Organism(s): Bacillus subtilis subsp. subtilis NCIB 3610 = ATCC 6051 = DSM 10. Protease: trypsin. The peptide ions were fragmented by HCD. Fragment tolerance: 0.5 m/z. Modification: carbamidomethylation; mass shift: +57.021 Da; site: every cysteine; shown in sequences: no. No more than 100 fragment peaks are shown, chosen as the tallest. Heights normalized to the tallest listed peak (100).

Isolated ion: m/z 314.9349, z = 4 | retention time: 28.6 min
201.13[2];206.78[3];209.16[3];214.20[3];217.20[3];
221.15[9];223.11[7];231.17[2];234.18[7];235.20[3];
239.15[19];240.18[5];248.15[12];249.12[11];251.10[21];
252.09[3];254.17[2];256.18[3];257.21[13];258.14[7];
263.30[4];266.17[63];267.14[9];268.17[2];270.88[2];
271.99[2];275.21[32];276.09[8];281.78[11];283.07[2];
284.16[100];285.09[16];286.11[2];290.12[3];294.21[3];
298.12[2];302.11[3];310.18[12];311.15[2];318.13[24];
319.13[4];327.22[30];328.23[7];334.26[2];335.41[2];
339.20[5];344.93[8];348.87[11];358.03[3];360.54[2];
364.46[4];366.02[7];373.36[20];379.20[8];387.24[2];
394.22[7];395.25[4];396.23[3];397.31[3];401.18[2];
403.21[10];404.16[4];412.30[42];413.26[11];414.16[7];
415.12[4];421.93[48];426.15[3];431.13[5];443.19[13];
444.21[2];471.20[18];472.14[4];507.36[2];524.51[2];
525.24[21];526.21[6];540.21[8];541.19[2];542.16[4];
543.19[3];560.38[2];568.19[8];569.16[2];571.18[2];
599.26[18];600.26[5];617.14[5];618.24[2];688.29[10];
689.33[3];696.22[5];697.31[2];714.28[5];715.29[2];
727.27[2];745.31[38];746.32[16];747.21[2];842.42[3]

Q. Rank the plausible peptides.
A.
1) IGIMPGYIHKK - 0.99

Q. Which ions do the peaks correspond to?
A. 275.21 -> y2, 412.30 -> y3, 525.24 -> y4, 688.29 -> y5, 745.31 -> y6, 373.36 -> y6 2+, 842.42 -> y7, 421.93 -> y7 2+, 281.78 -> y7 3+, 284.16 -> b3, 266.17 -> b3-H2O, 256.18 -> a3, 413.26 -> y3 iso1, 526.21 -> y4 iso1, 689.33 -> y5 iso1, 746.32 -> y6 iso1

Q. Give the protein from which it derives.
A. Succinate--CoA ligase [ADP-forming] subunit alpha (sucD, P80865), residues 135 to 145.

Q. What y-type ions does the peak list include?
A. y2, y3, y4, y5, y6 and y7.

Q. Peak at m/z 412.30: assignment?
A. The ion y3 gives the peak at m/z 412.30; it corresponds to the last 3 residues (HKK), charge 1+.